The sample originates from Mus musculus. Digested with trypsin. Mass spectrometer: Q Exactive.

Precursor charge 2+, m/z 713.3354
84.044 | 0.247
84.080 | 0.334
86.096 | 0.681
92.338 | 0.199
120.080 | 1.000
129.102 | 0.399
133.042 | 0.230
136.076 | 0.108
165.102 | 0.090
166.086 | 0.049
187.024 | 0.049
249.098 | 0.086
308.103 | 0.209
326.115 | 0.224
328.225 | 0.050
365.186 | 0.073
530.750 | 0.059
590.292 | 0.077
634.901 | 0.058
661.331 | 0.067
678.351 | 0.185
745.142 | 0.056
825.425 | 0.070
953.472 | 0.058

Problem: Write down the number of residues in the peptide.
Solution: It has 11 residues.

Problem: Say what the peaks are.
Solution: 166.086 (y(1)) | 326.115 (y(2)) | 365.186 (b(3)) | 678.351 (b(6)) | 825.425 (b(7)) | 953.472 (b(8)) | 308.103 (y(2)-H2O) | 249.098 (b(2)-NH3) | 590.292 (b(5)-NH3) | 661.331 (b(6)-NH3) | 84.044 (E-H2O immonium) | 86.096 (L/I immonium) | 120.080 (F immonium) | 133.042 (C(cam) immonium)

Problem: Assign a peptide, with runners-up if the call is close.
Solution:
  QHVLEAFQFC(cam)F (confidence 99%)

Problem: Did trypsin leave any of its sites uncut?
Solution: No missed sites.

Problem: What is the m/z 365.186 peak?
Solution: What appears at m/z 365.186 is b(3), namely the first 3 residues (QHV), charge 1+.

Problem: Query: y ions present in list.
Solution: y1 and y2.

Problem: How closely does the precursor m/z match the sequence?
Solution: A theoretical m/z of 713.3346 puts the error at +1.1 ppm.